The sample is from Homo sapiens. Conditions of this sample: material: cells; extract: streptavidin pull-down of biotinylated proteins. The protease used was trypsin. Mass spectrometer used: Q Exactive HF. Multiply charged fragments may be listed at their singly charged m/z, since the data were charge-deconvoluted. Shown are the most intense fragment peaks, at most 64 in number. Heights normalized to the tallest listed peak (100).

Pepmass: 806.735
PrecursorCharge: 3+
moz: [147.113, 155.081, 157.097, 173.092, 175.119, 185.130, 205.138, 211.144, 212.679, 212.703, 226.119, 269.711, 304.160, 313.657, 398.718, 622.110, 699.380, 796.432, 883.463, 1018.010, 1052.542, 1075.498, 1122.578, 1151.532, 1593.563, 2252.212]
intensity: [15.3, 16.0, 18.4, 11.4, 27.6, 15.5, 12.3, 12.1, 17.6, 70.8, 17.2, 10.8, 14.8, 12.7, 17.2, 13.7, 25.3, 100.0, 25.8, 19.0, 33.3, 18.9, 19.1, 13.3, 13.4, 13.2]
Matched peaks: 155.081 = internal-PG | 157.097 = b2 | 175.119 = y1 | 211.144 = internal-PL | 226.119 = internal-PAG | 304.160 = y2 | 398.718 = y7++ | 699.380 = y6 | 796.432 = y7 | 883.463 = y8 | 1052.542 = b10
Peptide: GVLDLDRPGEPAGEESPGPLQER (0.90)
PTMs: none | Molecular formula: C102H164N30O38 | Monoisotopic mass: 2417.1823 Da | Bonds covered: 7 of 22 | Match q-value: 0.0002 | Protein: Histone-lysine N-methyltransferase 2B (KMT2B, Q9UMN6) | Taxon: Homo sapiens | Measured neutral mass: 2417.183 Da